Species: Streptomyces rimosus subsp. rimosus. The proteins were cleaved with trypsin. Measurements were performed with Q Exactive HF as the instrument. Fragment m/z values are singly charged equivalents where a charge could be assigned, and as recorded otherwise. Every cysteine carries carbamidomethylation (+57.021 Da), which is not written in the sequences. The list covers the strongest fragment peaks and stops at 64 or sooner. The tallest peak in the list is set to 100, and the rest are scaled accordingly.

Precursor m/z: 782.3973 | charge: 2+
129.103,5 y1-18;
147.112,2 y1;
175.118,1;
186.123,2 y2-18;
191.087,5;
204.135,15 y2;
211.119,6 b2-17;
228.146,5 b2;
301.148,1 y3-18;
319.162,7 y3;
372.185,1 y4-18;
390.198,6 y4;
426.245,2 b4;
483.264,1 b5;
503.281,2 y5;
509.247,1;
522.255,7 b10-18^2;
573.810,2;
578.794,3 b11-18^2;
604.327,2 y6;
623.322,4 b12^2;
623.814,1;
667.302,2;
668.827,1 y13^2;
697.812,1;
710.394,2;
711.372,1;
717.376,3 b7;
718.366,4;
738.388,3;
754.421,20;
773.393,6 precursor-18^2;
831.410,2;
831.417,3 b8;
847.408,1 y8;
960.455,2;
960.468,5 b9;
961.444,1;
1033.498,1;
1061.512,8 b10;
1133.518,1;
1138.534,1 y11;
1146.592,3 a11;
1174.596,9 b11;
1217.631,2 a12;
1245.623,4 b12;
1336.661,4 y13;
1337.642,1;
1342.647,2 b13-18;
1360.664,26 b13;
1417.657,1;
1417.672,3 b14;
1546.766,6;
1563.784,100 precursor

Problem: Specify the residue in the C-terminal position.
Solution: K, that is, lysine.

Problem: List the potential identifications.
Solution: ARPTGPHNETLADGK
P(correct): 99%

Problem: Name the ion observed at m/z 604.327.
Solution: m/z 604.327 corresponds to y6, i.e. the last 6 residues (TLADGK), charge 1+.

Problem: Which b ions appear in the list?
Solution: b2, b4, b5, b7, b8, b9, b10, b11, b12, b13 and b14.

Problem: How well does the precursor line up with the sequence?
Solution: A theoretical m/z of 782.3973 puts the error at 0.0 ppm.

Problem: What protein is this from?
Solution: Secreted protein (SRIMR7_14805, A0ABY3YZE5), residues 248 to 262.